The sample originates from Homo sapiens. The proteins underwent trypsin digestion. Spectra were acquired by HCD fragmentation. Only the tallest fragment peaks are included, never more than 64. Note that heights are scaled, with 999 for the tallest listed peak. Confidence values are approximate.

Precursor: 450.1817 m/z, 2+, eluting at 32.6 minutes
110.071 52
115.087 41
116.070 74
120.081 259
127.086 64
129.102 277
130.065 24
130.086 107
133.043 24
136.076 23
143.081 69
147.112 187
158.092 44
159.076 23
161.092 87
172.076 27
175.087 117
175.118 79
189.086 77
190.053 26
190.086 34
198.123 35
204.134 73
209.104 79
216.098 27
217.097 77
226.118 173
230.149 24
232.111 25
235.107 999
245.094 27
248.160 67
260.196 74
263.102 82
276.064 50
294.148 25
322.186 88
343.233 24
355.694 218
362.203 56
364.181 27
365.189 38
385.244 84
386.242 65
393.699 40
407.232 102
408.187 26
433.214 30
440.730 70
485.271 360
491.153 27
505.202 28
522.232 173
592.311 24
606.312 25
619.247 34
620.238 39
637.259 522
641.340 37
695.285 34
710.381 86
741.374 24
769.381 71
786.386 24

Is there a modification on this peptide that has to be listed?
Yes, record carbamidomethylation on C4.

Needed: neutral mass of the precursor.
898.349 Da, which is the difference m/z − 1.00728 multiplied by 2.

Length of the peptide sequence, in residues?
7 amino acid residues.

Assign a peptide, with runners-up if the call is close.
DFDC(cam)NTK
Conf.: high

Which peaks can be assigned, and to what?
y1 at 147.112, y2 at 248.160, y3 at 362.203, y4 at 522.232, y5 at 637.259, b2 at 263.102, y1-H2O at 129.102, y1-NH3 at 130.086, y2-H2O at 230.149, y4-NH3 at 505.202, y5-H2O at 619.247, y5-NH3 at 620.238, b2-H2O at 245.094, a2 at 235.107, int(NT) at 216.098, int(DC(cam)) at 276.064, int(DC(cam)NT) at 491.153, imm. F at 120.081, imm. C(cam) at 133.043

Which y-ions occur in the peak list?
y1, y2, y3, y4 and y5.

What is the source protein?
Gap junction beta-3 protein (GJB3, O75712), residues 50 to 56.